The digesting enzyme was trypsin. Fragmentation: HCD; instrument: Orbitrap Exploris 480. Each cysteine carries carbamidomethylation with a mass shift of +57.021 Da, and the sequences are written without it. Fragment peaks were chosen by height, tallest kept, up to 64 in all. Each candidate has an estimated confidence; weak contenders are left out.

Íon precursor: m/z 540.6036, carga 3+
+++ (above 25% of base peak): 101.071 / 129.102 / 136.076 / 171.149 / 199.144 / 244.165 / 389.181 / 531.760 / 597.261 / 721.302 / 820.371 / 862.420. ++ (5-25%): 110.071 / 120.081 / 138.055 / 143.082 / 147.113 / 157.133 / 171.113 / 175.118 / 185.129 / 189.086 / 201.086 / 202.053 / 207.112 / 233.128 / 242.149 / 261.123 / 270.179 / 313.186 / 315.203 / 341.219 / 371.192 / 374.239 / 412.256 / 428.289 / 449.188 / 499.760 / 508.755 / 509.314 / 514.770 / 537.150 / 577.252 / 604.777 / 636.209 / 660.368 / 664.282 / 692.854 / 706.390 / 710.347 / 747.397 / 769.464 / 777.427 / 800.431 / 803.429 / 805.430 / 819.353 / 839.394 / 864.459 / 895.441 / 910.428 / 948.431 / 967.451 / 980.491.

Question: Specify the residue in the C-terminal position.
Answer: Arginine (R)

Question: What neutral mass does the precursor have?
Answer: The m/z less the proton mass (1.00728), all multiplied by 3, is 1618.789 Da.

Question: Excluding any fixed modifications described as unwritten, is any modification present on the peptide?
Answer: No reportable modification.

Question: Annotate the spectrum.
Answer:
175.118,y1 +R
449.188,y3 +NC
577.252,y4 +Q
664.282,y5 +S
721.302,y6 +G
820.371,y7 +V
948.431,y8 +Q
604.777,y10++ +PY
199.144,b2 +VV
270.179,b3 +A
341.219,b4 +A
412.256,b5 +A
509.314,b6 +P
800.431,b8 +YQ
171.149,a2
313.186,VAAA internal
389.181,PYQ internal
101.071,immonium Q
136.076,immonium Y

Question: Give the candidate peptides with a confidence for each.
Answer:
1. VVAAAPYQVGSQNCR 99%
Further peaks fit a co-eluting peptide: LGAEISDGYR (2+, m/z 540.77): b2 171.113, b3 242.149, b4 371.192, y5 597.261, y6 710.347, y7 839.394, y8 910.428, y9 967.451